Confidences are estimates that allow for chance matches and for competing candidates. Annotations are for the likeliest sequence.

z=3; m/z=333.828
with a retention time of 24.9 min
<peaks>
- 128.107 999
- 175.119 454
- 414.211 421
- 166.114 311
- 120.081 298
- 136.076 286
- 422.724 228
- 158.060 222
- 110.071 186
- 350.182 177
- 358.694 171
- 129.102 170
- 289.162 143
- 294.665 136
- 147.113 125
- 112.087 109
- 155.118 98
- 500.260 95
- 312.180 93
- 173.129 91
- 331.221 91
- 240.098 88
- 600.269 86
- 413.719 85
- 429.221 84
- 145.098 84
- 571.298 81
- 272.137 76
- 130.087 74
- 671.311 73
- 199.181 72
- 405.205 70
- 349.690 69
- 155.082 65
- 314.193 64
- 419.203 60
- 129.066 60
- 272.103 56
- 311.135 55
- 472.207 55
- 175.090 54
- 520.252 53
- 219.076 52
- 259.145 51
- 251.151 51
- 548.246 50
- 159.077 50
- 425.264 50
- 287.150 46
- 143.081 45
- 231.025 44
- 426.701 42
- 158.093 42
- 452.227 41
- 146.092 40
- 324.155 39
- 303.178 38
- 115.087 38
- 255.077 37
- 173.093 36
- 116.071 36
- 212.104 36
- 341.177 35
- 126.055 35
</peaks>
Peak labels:
  112.09 imm(R-NH3)
  120.08 imm(F)
  136.08 imm(Y)
  158.09 y1-NH3
  175.12 y1
  272.14 y2-NH3
  287.15 b2-NH3
  289.16 y2
  419.20 b3
  426.70 y6^2
  452.23 y3
  520.25 a4
  548.25 b4
What it could be:
1) FRDEYNR, confident
Chemical formula: C43H62N14O14
Calculated mass: 998.4570 Da
Explained intensity: 23%
Bond coverage: 5 of 6
Protein match: SUMO-1 activating enzyme (733026, Q1HPK7)
Residues: 243-249
Organism: Bombyx mori
Precursor neutral mass: 998.462 Da
Stretches of unproven order: R2-D3

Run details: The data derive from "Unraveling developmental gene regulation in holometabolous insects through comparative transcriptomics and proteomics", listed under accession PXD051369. The sample originates from Bombyx mori. Recorded for this sample: material: whole animal; time: pupa, day 3 post-pupation; stage: pupa. Protease used: trypsin. Spectra were acquired by HCD fragmentation; the instrument was Orbitrap Exploris 480.